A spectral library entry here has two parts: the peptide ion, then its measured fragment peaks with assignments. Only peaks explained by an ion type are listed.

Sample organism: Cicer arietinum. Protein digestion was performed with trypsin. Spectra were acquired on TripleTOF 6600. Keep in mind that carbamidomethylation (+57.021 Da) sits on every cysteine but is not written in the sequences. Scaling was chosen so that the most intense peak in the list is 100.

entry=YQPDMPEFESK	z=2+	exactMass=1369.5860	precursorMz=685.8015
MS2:
136.075 86 imm. Y,
147.113 8 y1,
213.089 18 internal PD,
227.105 8 internal PE,
234.146 8 y2,
275.102 20 b2-NH3,
292.129 27 b2,
344.127 14 internal PDM,
360.167 4 y6-NH3²⁺,
363.189 12 y3,
374.169 6 internal PEF,
510.253 12 y4,
540.245 8 y9²⁺,
570.225 4 internal PDMPE,
718.347 4 y6-H2O,
736.349 26 y6,
867.385 22 y7,
982.421 14 y8,
1079.471 100 y9,
1190.510 5 y10-NH3
$$$$
Est. probability: 99%

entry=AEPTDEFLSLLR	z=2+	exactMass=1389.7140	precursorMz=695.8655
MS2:
102.055 7 imm. E,
171.111 22 internal PT-CO,
173.091 29 a2,
175.119 16 y1,
181.097 3 internal PT-H2O,
199.107 25 internal PT,
201.088 17 b2,
201.121 3 internal LS,
245.078 3 internal DE,
271.179 5 y2-NH3,
288.202 8 y2,
296.124 11 internal PTD-H2O,
314.134 13 internal PTD,
346.122 3 internal TDE,
392.146 9 internal DEF,
401.287 8 y3,
443.177 25 internal EPTD,
471.295 3 y4-NH3,
488.320 33 y4,
590.247 17 internal PTDEF,
601.404 33 y5,
748.471 54 y6,
859.500 6 y7-H2O,
877.515 45 y7,
974.538 5 y8-H2O,
975.506 1 y8-NH3,
992.542 99 y8,
1075.586 16 y9-H2O,
1093.589 59 y9,
1172.628 14 y10-H2O,
1190.641 100 y10
$$$$
Est. probability: 99%

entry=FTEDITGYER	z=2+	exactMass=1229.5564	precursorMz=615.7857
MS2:
120.080 47 imm. F,
175.119 10 y1,
221.129 49 a2,
231.109 29 b2-H2O,
249.124 17 b2,
287.139 4 y2-NH3,
346.124 7 internal TED,
360.151 6 b3-H2O,
450.191 4 y3-NH3,
451.182 4 internal TGYE,
467.222 7 y3,
493.189 14 b4,
507.221 8 y4-NH3,
524.244 37 y4,
588.263 4 b5-H2O,
606.776 4 precursor-H2O²⁺,
608.263 5 y5-NH3,
625.293 74 y5,
738.378 49 y6,
764.347 3 b7,
853.401 63 y7,
982.449 100 y8,
1083.492 28 y9
$$$$
Est. probability: 99%

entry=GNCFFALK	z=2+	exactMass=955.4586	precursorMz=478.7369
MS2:
120.081 23 imm. F,
129.103 21 y1-H2O,
130.087 20 y1-NH3,
144.078 12 a2,
147.113 40 y1,
155.045 24 b2-NH3,
172.071 47 b2,
219.112 9 internal FA,
260.200 19 y2,
315.075 12 b3-NH3,
331.238 45 y3,
332.104 17 b3,
393.201 9 y6²⁺,
455.176 17 internal CFF,
462.145 17 b4-NH3,
609.224 6 b5-NH3,
625.373 76 y5,
680.256 5 b6-NH3,
768.362 3 y6-NH3,
785.402 100 y6
$$$$
Est. probability: 98%

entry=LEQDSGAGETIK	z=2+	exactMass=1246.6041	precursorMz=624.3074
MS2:
130.084 17 y1-NH3,
147.112 22 y1,
215.141 82 a2,
243.135 99 b2,
361.244 38 y3,
486.229 17 b4,
494.238 71 y10-H2O²⁺,
503.245 22 y10²⁺,
547.313 73 y5,
618.338 35 y6,
675.371 51 y7,
744.385 17 y8-H2O,
762.399 100 y8,
859.412 17 y9-H2O,
877.432 94 y9,
987.468 11 y10-H2O,
988.445 61 y10-NH3,
1005.483 82 y10,
1116.508 11 y11-H2O,
1134.536 34 y11
$$$$
Est. probability: 99%